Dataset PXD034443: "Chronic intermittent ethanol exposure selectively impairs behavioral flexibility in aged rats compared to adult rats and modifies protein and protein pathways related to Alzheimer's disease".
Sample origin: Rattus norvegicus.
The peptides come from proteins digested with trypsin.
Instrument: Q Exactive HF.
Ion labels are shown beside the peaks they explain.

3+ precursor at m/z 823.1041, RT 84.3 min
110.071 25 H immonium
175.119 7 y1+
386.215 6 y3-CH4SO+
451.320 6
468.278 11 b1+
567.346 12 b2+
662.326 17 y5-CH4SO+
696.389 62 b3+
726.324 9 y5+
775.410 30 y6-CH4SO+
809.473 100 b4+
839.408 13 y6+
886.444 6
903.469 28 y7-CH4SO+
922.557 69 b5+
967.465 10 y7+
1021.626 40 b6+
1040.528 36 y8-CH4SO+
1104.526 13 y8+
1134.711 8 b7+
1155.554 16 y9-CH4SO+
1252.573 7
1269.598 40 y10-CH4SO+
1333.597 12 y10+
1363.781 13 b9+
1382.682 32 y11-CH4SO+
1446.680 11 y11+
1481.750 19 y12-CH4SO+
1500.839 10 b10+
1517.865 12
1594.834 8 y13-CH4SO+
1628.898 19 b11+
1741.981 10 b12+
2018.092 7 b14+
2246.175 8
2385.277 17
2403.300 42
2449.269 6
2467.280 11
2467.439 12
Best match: (tmtpro)-YVELIVINDHQLFEQM(ox)R (prob. 0.99)
PTMs: a TMTpro tag on the N-terminus and oxidation on M16; Formula: C105[13C]7H176N26[15N]2O32S; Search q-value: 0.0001; Stretches of unproven order: N8-D9, F13-E14, Q15-M16